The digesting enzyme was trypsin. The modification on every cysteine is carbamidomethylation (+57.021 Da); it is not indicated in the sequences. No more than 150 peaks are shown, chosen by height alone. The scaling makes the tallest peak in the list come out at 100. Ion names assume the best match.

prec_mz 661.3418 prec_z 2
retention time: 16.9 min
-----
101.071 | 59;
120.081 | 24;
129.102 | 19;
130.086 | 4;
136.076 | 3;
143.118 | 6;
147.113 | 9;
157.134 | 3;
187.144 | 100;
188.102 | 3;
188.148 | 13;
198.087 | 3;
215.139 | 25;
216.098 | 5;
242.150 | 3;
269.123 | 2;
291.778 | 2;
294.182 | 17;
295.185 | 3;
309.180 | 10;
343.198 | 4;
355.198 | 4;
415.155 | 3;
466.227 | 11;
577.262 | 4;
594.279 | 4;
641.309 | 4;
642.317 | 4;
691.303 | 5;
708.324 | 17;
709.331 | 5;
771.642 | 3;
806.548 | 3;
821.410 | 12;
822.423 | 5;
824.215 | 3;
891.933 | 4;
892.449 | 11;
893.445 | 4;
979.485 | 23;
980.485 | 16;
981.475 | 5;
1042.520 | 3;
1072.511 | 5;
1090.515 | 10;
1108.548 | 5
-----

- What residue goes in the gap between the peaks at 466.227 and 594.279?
  Taking the difference yields 128.052, in agreement with glutamine (Q), residue mass 128.059.

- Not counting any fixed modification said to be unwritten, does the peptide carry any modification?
  Modifications to report: none.

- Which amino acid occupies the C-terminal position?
  Lysine, symbol K.

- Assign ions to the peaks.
  147.113 (y1 +K), 294.182 (y2 +F), 466.227 (y4 +GD), 594.279 (y5 +Q), 708.324 (y6 +N), 821.410 (y7 +L), 892.449 (y8 +A), 979.485 (y9 +S), 215.139 (b2 +TL), 343.198 (b3 +Q), 129.102 (y1-H2O), 130.086 (y1-NH3), 577.262 (y5-NH3), 691.303 (y6-NH3), 1090.515 (y10-NH3), 187.144 (a2), 188.102 (int(QS-CO)), 198.087 (int(QS-H2O)), 216.098 (int(QS)), 242.150 (int(LQ)), 415.155 (int(NQGD)), 101.071 (Q immonium), 120.081 (F immonium), 188.148 (a2 isotope), 295.185 (y2 isotope), 709.331 (y6 isotope), 893.445 (y8 isotope), 980.485 (y9 isotope)

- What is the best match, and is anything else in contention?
  TLQSALNQGDFK
Match probability: 99%

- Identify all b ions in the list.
  b2 and b3.